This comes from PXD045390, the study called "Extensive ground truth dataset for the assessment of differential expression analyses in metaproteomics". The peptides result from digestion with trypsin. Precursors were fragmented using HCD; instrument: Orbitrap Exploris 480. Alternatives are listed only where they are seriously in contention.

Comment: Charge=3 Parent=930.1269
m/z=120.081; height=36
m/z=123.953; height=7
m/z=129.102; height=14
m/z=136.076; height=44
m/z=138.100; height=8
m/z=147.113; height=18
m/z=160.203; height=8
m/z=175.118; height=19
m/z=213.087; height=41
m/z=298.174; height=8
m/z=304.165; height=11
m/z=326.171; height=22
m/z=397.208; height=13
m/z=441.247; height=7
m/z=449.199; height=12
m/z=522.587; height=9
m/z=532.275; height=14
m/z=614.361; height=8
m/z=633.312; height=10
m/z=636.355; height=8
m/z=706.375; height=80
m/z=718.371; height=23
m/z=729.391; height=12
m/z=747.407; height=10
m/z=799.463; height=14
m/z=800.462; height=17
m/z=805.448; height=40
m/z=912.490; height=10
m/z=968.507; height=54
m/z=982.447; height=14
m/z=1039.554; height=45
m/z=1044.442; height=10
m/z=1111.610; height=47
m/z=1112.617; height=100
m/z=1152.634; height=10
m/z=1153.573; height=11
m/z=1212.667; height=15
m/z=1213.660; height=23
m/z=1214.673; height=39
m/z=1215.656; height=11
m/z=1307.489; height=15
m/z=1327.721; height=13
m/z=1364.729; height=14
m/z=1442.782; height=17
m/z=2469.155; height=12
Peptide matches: {"IGYDGIVFATDASNPDLAYVPADIYK": "90%"}
Modified residues: none | Calculated monoisotopic mass: 2787.3643 Da | Intensity explained: 44% | Cleavages seen: 9 of 25 | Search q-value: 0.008
Fragment matches: 120.081 (imm(F)), 129.102 (y(1)-H2O), 136.076 (imm(Y)), 147.113 (y(1)), 326.171 (internal-PDL), 397.208 (internal-PDLA), 449.199 (b(4)), 706.375 (y(6)), 718.371 (b(7)), 805.448 (y(7)), 968.507 (y(8)), 1039.554 (y(9)), 1152.634 (y(10)), 1364.729 (y(12))
Probably co-isolated: VGFLDLTPSQPTVDVLR, 2+, precursor 929.01. Ions: 175.118 (y(1)), 304.165 (b(3)), 532.275 (b(5)), 799.463 (y(7)), 1111.610 (y(10))